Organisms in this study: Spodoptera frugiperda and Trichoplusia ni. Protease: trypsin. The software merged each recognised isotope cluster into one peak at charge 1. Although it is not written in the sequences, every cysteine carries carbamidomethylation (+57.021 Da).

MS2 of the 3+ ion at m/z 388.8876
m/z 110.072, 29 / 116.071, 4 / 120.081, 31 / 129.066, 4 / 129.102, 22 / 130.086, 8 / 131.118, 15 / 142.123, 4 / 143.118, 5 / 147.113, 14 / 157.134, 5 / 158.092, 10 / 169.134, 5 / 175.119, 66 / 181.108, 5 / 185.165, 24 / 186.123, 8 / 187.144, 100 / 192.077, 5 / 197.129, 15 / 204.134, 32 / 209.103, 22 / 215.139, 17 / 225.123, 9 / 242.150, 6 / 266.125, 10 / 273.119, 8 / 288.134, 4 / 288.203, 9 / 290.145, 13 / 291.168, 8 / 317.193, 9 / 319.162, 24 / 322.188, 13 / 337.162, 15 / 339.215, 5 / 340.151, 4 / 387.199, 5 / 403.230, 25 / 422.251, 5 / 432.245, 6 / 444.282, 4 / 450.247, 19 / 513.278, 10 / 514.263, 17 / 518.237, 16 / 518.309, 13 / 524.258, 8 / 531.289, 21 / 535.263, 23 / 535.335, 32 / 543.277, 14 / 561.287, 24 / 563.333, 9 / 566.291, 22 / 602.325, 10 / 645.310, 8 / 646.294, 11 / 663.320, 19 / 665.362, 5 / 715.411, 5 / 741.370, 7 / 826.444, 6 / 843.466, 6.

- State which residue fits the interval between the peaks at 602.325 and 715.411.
  The gap comes to 113.086. The residue that fits is leucine or isoleucine (L/I), residue mass 113.084.

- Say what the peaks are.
  175.119 y(1) | 290.145 y(2) | 403.230 y(3) | 531.289 y(4) | 602.325 y(5) | 715.411 y(6) | 843.466 y(7) | 322.188 b(3) | 450.247 b(4) | 563.333 b(5) | 158.092 y(1)-NH3 | 273.119 y(2)-NH3 | 513.278 y(4)-H2O | 514.263 y(4)-NH3 | 826.444 y(7)-NH3 | 157.134 a(2) | 422.251 a(4) | 535.335 a(5) | 337.162 int AHQ | 110.072 imm(H)

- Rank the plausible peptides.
  IAHQLAQLDR
Estimated probability: 0.99

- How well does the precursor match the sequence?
  Taking 388.8876 as the calculated m/z, the error equals -0.1 ppm.

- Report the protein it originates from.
  Vacuolar protein sorting-associated protein 37A (LOC118280354, A0A9R0ETH0, Spodoptera frugiperda), residues 292 to 301 (other genes whose proteins hold it: 1).